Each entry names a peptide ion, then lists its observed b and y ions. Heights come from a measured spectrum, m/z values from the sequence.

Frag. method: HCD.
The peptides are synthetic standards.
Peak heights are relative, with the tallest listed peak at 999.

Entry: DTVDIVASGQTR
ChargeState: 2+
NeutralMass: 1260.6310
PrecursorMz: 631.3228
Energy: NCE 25
# m/z  INTENSITY  assignment
175.119  20  y1
217.082  190  b2
276.167  30  y2
316.150  70  b3
404.225  30  y3
416.238  20  y8++
431.177  500  b4
461.247  240  y4
523.285  30  y10++
544.261  280  b5
548.279  390  y5
619.316  889  y6
643.330  100  b6
714.367  60  b7
718.384  999  y7
801.399  30  b8
831.468  220  y8
946.495  519  y9
1045.564  80  y10

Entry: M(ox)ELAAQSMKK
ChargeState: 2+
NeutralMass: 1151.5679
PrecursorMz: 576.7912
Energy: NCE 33
# m/z  INTENSITY  assignment
147.113  330  y1
275.208  140  y2
277.085  589  b2
382.210  40  y7++
390.169  599  b3
406.248  50  y3
438.752  90  y8++
461.206  100  b4
493.280  160  y4
532.244  60  b5
621.339  140  y5
692.376  519  y6
747.334  40  b7
763.413  999  y7
876.497  719  y8
1005.540  120  y9

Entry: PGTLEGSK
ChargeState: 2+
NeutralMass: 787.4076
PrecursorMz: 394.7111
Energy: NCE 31
# m/z  INTENSITY  assignment
147.113  230  y1
155.081  220  b2
234.145  80  y2
256.129  130  b3
291.166  340  y3
369.213  30  b4
420.209  180  y4
498.256  30  b5
533.293  160  y5
634.341  260  y6
691.362  999  y7

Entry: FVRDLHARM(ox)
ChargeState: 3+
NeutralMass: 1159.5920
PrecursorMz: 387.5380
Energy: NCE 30
# m/z  INTENSITY  assignment
247.144  30  b2
259.640  100  b4++
265.629  340  y4++
322.171  200  y5++
384.711  140  b6++
393.191  460  y3
403.245  80  b3
420.230  50  b7++
457.735  60  y7++
507.269  240  y8++
518.272  999  b4
530.250  110  y4
631.356  230  b5
758.361  10  y6
768.415  20  b6

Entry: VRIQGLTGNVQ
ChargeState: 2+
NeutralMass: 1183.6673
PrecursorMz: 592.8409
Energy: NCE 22
# m/z  INTENSITY  assignment
147.076  719  y1
246.145  230  y2
256.177  40  b2
360.188  20  y3
369.261  30  b3
417.209  70  y4
470.272  280  b9++
497.319  170  b4
518.257  160  y5
519.806  639  b10++
554.341  20  b5
631.341  10  y6
667.425  290  b6
688.362  70  y7
768.473  170  b7
816.421  20  y8
825.494  70  b8
929.505  30  y9
939.537  519  b9
1038.605  999  b10

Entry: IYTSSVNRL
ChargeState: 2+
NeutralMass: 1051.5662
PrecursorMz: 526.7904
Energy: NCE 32
# m/z  INTENSITY  assignment
277.155  230  b2
288.203  10  y2
378.202  40  b3
402.246  60  y3
461.243  180  b8++
501.314  70  y4
588.346  180  y5
675.378  340  y6
776.426  999  y7
921.479  60  b8
939.489  200  y8

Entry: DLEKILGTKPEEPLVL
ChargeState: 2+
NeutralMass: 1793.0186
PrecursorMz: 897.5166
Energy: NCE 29
# m/z  INTENSITY  assignment
132.102  100  y1
229.118  340  b2
231.170  210  y2
358.161  410  b3
441.307  410  y4
486.256  310  b4
599.340  829  b5
677.367  130  b12++
712.424  739  b6
718.940  130  y13++
725.893  230  b13++
769.445  170  b7
782.435  719  b14++
783.461  70  y14++
796.445  360  y7
831.969  999  b15++
840.003  120  y15++
870.493  290  b8
924.540  130  y8
998.588  230  b9
1025.588  100  y9
1082.609  589  y10
1195.693  420  y11
1308.777  170  y12
1353.726  270  b12

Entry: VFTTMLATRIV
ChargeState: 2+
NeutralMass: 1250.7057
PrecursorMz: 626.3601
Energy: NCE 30
# m/z  INTENSITY  assignment
118.086  90  y1
231.170  110  y2
247.144  699  b2
348.192  200  b3
387.271  130  y3
402.244  30  y7++
449.239  30  b4
488.319  340  y4
511.279  80  b9++
559.356  829  y5
567.821  200  b10++
672.440  999  y6
803.481  589  y7
904.528  599  y8
1005.576  999  y9
1021.550  140  b9
1152.645  140  y10

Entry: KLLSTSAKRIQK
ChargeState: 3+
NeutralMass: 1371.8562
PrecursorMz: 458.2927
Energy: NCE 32
# m/z  INTENSITY  assignment
147.113  179  y1
242.186  64  b2
275.171  38  y2
336.729  13  y5++
355.270  38  b3
372.248  51  y6++
388.255  26  y3
415.764  167  y7++
466.288  282  y8++
509.804  756  y9++
544.357  179  y4
566.346  999  y10++
613.883  141  b11++
622.888  692  y11++
672.452  179  y5
743.489  167  y6
830.521  256  y7
931.568  154  y8
1018.600  320  y9
1131.684  26  y10

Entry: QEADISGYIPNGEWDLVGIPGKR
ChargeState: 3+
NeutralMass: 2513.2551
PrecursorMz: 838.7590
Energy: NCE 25
# m/z  INTENSITY  assignment
175.119  30  y1
258.108  140  b2
329.146  80  b3
444.173  80  b4
457.288  280  y4
557.257  90  b5
570.372  30  y5
570.830  40  y10++
627.394  170  y6
644.289  40  b6
701.310  30  b7
726.462  100  y7
769.410  999  y14++
825.952  340  y15++
864.373  60  b8
907.483  50  y16++
935.994  470  y17++
954.573  30  y9
977.457  130  b9
979.510  849  y18++
1036.052  130  y19++
1093.566  160  y20++
1129.084  270  y21++
1140.652  60  y10
1537.812  170  y14

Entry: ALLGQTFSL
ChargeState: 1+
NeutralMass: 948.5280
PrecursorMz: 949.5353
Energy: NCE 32
# m/z  INTENSITY  assignment
185.128  999  b2
219.134  464  y2
298.213  738  b3
355.234  428  b4
366.202  226  y3
467.250  143  y4
483.293  357  b5
584.340  500  b6
595.309  95  y5
652.330  95  y6
731.409  107  b7
765.414  107  y7

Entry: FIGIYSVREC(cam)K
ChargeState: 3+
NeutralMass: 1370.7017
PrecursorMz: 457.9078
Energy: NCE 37
# m/z  INTENSITY  assignment
147.113  140  y1
261.160  80  b2
307.143  190  y2
318.181  30  b3
346.181  10  y5++
389.697  90  y6++
436.186  30  y3
471.229  400  y7++
527.771  40  y8++
556.282  100  y9++
592.287  130  y4
691.356  210  y5
778.388  879  y6
941.451  999  y7
1054.535  20  y8
1111.556  80  y9

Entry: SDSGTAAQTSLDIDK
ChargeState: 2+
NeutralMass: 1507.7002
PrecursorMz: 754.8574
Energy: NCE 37
# m/z  INTENSITY  assignment
147.113  370  y1
203.066  929  b2
262.140  999  y2
290.098  170  b3
347.120  40  b4
375.224  589  y3
448.167  80  b5
490.251  709  y4
519.205  70  b6
590.242  60  b7
603.335  370  y5
690.367  559  y6
791.415  779  y7
919.473  280  y8
990.510  849  y9
1061.547  480  y10
1162.595  140  y11
1219.616  110  y12
1421.675  40  y14

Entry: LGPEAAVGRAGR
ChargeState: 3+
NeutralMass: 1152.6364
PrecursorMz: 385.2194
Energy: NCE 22
# m/z  INTENSITY  assignment
171.113  71  b2
343.706  57  y7++
379.225  200  y8++
443.746  157  y9++
492.273  514  y10++
520.783  999  y11++